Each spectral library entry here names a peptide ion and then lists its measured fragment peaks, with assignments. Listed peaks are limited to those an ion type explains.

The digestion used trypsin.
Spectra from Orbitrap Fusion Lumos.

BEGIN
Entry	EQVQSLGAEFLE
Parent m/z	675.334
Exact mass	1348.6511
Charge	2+
120.080[100.0] imm F;
130.050[9.5] y1-H2O;
148.060[38.0] y1;
240.098[19.0] b2-H2O;
243.134[7.4] y2-H2O;
258.109[36.1] b2;
261.146[36.7] y2;
339.167[17.7] b3-H2O;
356.194[7.2] QVQ internal;
357.179[7.3] b3;
467.225[8.6] b4-H2O;
554.259[9.4] b5-H2O;
667.341[12.3] b6-H2O;
685.353[8.4] b6;
724.361[8.6] b7-H2O;
742.372[11.0] b7;
795.400[6.7] b8-H2O;
796.392[7.4] b8-NH3;
813.409[10.0] b8;
924.446[8.3] b9-H2O;
942.460[15.4] b9
END
ID confidence: 99%

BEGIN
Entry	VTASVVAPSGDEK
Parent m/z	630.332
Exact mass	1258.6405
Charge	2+
129.102[87.2] y1-H2O;
130.087[15.1] y1-NH3;
147.113[33.7] y1;
173.128[45.4] a2;
183.113[33.8] b2-H2O;
201.124[39.2] b2;
244.167[9.0] a3;
254.151[26.0] b3-H2O;
276.157[10.6] y2;
341.183[33.0] b4-H2O;
357.140[11.1] PSGD internal;
440.251[16.6] b5-H2O;
535.242[9.5] y5;
614.272[9.9] y6-H2O;
632.290[100.0] y6;
685.304[8.4] y7-H2O;
686.303[11.0] y7-NH3;
703.328[67.3] y7;
802.397[72.6] y8;
901.458[13.4] y9;
988.491[31.6] y10;
1059.535[23.4] y11;
1160.577[8.8] y12
END
ID confidence: 99%

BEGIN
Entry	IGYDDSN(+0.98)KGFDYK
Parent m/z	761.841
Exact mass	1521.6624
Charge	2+
129.102[40.7] y1-H2O;
130.086[18.2] y1-NH3;
136.076[100.0] imm Y;
143.118[5.0] a2;
147.113[41.0] y1;
171.113[15.5] b2;
193.097[22.7] GY-CO internal;
221.092[9.1] GY internal;
251.102[7.4] YD-CO internal;
279.098[9.6] YD internal;
292.166[8.5] y2-H2O;
293.150[4.5] y2-NH3;
310.177[85.4] y2;
320.123[5.6] GFD internal;
336.119[6.5] GYD internal;
425.205[8.8] y3;
433.118[5.3] DDSN(+0.98) internal;
448.218[10.1] N(+0.98)KGF internal;
449.202[7.0] b4;
451.148[4.4] GYDD internal;
537.739[4.9] y9++;
572.271[6.5] y4;
595.253[14.9] y10++;
611.278[6.0] y5-H2O;
629.295[26.2] y5;
676.786[16.5] y11++;
705.300[35.2] y12++;
752.836[5.6] precursor-H2O++;
757.388[26.9] y6;
872.412[11.2] y7;
894.391[5.0] b8;
941.443[6.7] y8-H2O;
951.412[9.1] b9;
959.446[25.4] y8;
1056.476[5.4] y9-H2O;
1074.475[29.6] y9;
1171.485[8.0] y10-H2O;
1189.502[36.8] y10;
1213.503[25.0] b11;
1376.578[4.4] b12;
1391.567[8.2] y12-H2O;
1409.590[27.8] y12
END
ID confidence: 99%

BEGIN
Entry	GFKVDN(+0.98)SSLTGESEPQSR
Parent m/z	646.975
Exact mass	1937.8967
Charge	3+
175.119[26.0] y1;
244.135[20.0] y4++;
470.234[11.5] y4-NH3;
487.264[100.0] y4;
616.305[21.1] y5;
630.302[12.5] y12-H2O++;
703.338[61.0] y6;
749.349[8.9] b7;
818.369[17.6] b8-H2O;
832.385[24.2] y7;
836.383[19.1] b8;
889.401[70.3] y8;
972.443[8.4] y9-H2O;
990.448[42.6] y9
END
ID confidence: 90%